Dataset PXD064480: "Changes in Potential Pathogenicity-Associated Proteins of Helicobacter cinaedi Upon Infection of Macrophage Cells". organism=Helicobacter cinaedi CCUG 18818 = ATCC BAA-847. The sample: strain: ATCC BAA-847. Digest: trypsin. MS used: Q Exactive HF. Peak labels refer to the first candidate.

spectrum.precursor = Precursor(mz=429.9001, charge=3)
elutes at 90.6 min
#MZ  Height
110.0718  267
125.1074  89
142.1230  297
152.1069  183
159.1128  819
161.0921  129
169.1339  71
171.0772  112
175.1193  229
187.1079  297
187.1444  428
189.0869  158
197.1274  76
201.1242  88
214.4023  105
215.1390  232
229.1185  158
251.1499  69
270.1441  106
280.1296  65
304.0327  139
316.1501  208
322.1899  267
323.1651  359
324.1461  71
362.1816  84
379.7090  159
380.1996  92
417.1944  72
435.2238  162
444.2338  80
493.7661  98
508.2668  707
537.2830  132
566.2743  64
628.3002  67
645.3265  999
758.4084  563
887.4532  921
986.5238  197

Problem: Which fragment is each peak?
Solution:
175.1193 y1 +R
322.1899 y2 +F
508.2668 y3 +W
645.3265 y4 +H
323.1651 y4^2
758.4084 y5 +I
379.7090 y5^2
887.4532 y6 +E
444.2338 y6^2
986.5238 y7 +V
493.7661 y7^2
537.2830 y8^2 +S
215.1390 b2 +LT
628.3002 y4-17
435.2238 y6-18^2
197.1274 b2-18
187.1444 a2
159.1128 internal SV-28
161.0921 internal TS-28
171.0772 internal TS-18
187.1079 internal SV
189.0869 internal TS
201.1242 internal VE-28
229.1185 internal VE
251.1499 internal IH
316.1501 internal SVE
324.1461 internal HW
566.2743 internal EIHW
110.0718 imm H

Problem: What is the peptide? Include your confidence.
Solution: LTSVEIHWFR
How sure: very high, 99%

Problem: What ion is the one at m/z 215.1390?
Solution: Assignment for m/z 215.1390: b2, i.e. the first 2 residues (LT), charge 1+.

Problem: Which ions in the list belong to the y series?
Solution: y1, y2, y3, y4, y5, y6, y7 and y8.